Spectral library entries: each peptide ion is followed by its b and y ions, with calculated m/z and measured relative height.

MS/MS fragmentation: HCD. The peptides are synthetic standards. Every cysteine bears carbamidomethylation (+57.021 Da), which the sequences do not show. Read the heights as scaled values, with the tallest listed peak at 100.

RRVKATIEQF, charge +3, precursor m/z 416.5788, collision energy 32
166.0863 : 51.4 = y1, 270.6901 : 4.4 = b4 2+
306.2086 : 2.7 = b5 2+, 356.7325 : 19.5 = b6 2+
413.2745 : 39.4 = b7 2+, 477.7958 : 100.0 = b8 2+
541.8251 : 34.8 = b9 2+, 712.4576 : 3.0 = b6

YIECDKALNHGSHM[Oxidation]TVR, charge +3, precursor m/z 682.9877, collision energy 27
175.1190 : 4.8 = y1, 277.1547 : 20.5 = b2
402.1951 : 7.4 = y7 2+, 470.7245 : 13.1 = y8 2+
619.8066 : 6.9 = y11 2+, 651.3008 : 5.4 = b11 2+
683.8541 : 8.2 = y12 2+, 741.3676 : 9.0 = y13 2+
803.3829 : 10.3 = y7, 821.3829 : 34.3 = y14 2+
885.9042 : 100.0 = y15 2+, 940.4418 : 5.7 = y8
942.4462 : 6.2 = y16 2+, 1388.6263 : 4.7 = b12

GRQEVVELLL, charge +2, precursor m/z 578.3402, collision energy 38
132.1019 : 5.7 = y1, 214.1299 : 1.4 = b2
245.1860 : 10.1 = y2, 285.6534 : 1.8 = b5 2+
335.1876 : 1.2 = b6 2+, 342.1884 : 1.7 = b3
399.7089 : 1.1 = b7 2+, 456.2509 : 0.8 = b8 2+
471.2310 : 8.5 = b4, 570.2994 : 15.0 = b5
669.3679 : 15.8 = b6, 798.4105 : 100.0 = b7
911.4945 : 37.1 = b8, 1024.5786 : 3.5 = b9

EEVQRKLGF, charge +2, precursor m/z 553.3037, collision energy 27
166.0863 : 12.9 = y1, 223.1077 : 26.1 = y2
259.0925 : 46.6 = b2, 336.1918 : 14.8 = y3
358.1609 : 5.8 = b3, 374.7269 : 4.7 = y6 2+
385.7114 : 4.7 = b6 2+, 424.2610 : 97.0 = y7 2+
442.2534 : 100.0 = b7 2+, 464.2867 : 10.3 = y4
470.7642 : 60.7 = b8 2+, 486.2195 : 2.9 = b4
488.7823 : 48.8 = y8 2+, 620.3879 : 23.2 = y5
642.3206 : 11.8 = b5, 748.4464 : 39.0 = y6
770.4155 : 40.4 = b6, 847.5148 : 50.7 = y7
883.4996 : 12.6 = b7, 940.5211 : 2.5 = b8

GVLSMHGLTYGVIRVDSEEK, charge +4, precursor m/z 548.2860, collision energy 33
147.1128 : 61.7 = y1, 157.0972 : 42.0 = b2
276.1554 : 41.0 = y2, 488.2537 : 6.0 = b5
488.2589 : 6.0 = y8 2+, 492.2300 : 29.7 = y4
530.2682 : 4.7 = b10 2+, 566.3038 : 29.2 = y10 2+
568.2968 : 100.0 = y15 3+, 608.3132 : 3.9 = b12 2+
611.9770 : 21.9 = y16 3+, 640.9877 : 47.4 = y17 3+
647.8355 : 27.0 = y11 2+, 678.6823 : 66.8 = y18 3+
698.3594 : 33.1 = y12 2+, 754.9014 : 8.4 = y13 2+
783.4121 : 98.5 = y14 2+, 795.4182 : 6.0 = b8
851.9416 : 50.9 = y15 2+, 917.4618 : 8.2 = y16 2+
975.5106 : 5.7 = y8, 1074.5790 : 16.9 = y9

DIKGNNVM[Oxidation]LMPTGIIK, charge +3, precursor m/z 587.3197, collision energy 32
147.1128 : 16.0 = y1, 187.1441 : 2.1 = y3 2+
229.1183 : 9.0 = b2, 260.1969 : 8.9 = y2
314.7050 : 9.7 = y6 2+, 321.6639 : 5.6 = b6 2+
371.1981 : 18.8 = b7 2+, 373.2809 : 1.4 = y3
380.2253 : 1.4 = y7 2+, 430.3024 : 6.6 = y4
444.7158 : 16.8 = b8 2+, 501.2579 : 2.8 = b9 2+
510.2850 : 1.4 = y9 2+, 528.2776 : 5.4 = b5
531.3501 : 4.3 = y5, 628.4028 : 100.0 = y6
642.3206 : 50.3 = b6, 741.3890 : 18.2 = b7
759.4433 : 33.0 = y7, 766.4203 : 3.8 = y14 2+
807.4231 : 1.3 = b15 2+, 872.5274 : 28.8 = y8
888.4244 : 11.5 = b8, 1001.5084 : 8.7 = b9
1019.5628 : 15.2 = y9